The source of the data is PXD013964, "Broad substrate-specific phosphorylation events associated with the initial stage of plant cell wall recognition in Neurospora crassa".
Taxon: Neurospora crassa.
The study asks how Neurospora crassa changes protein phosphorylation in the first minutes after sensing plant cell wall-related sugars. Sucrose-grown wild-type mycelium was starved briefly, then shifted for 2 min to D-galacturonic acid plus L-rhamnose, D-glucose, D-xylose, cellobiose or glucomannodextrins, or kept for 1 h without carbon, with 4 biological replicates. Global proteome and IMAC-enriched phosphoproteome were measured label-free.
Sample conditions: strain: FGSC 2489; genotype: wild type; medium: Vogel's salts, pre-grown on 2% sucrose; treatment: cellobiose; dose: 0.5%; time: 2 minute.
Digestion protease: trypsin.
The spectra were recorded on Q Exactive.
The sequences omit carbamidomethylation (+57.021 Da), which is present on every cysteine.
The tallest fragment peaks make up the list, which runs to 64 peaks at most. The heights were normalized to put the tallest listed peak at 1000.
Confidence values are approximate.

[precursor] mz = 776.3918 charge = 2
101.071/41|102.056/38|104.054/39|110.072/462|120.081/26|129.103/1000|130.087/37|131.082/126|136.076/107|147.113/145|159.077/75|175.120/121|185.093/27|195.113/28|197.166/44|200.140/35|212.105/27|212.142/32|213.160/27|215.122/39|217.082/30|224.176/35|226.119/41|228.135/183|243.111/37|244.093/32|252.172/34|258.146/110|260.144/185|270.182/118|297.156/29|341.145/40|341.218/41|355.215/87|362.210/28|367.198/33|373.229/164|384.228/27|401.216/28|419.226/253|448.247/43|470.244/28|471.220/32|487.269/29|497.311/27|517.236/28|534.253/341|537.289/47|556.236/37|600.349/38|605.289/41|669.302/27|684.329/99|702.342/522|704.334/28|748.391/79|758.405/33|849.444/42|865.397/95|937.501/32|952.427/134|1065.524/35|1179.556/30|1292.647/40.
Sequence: MKLNISYPAN[Deamidated]GSQK
Est. probability: 0.99
Alternatives: nothing close
Mods: deamidation on N10 | Molecular formula: C67H110N18O22S | Error: -4.7 ppm | Intensity explained: 68% | Cleavages seen: 11 of 13 | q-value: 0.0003 | Protein: 40S ribosomal protein S6 (NCU08502, V5INQ2) | Taxon: Neurospora crassa | Residues whose order the peaks leave open: M1-K2, S12-Q13
Peak assignments:
101.071/41 (immonium Q)|102.056/38 (n/a)|104.054/39 (immonium M)|110.072/462 (n/a)|120.081/26 (n/a)|129.103/1000 (y1-H2O)|130.087/37 (y1-NH3)|131.082/126 (n/a)|136.076/107 (immonium Y)|147.113/145 (y1)|159.077/75 (n/a)|175.120/121 (n/a)|185.093/27 (n/a)|195.113/28 (n/a)|197.166/44 (n/a)|200.140/35 (internal LN-CO)|212.105/27 (n/a)|212.142/32 (n/a)|213.160/27 (n/a)|215.122/39 (n/a)|217.082/30 (n/a)|224.176/35 (n/a)|226.119/41 (n/a)|228.135/183 (internal LN)|243.111/37 (n/a)|244.093/32 (internal AN[Deamidated]G)|252.172/34 (n/a)|258.146/110 (y2-NH3)|260.144/185 (b2)|270.182/118 (n/a)|297.156/29 (n/a)|341.145/40 (internal PAN[Deamidated]G)|341.218/41 (internal LNI)|355.215/87 (b3-H2O)|362.210/28 (y3)|367.198/33 (n/a)|373.229/164 (b3)|384.228/27 (n/a)|401.216/28 (y4-H2O)|419.226/253 (y4)|448.247/43 (n/a)|470.244/28 (b4-NH3)|471.220/32 (n/a)|487.269/29 (b4)|497.311/27 (n/a)|517.236/28 (n/a)|534.253/341 (y5)|537.289/47 (n/a)|556.236/37 (internal PAN[Deamidated]GSQ)|600.349/38 (b5)|605.289/41 (y6)|669.302/27 (n/a)|684.329/99 (y7-H2O)|702.342/522 (y7)|704.334/28 (n/a)|748.391/79 (n/a)|758.405/33 (n/a)|849.444/42 (n/a)|865.397/95 (y8)|937.501/32 (n/a)|952.427/134 (y9)|1065.524/35 (y10)|1179.556/30 (y11)|1292.647/40 (y12).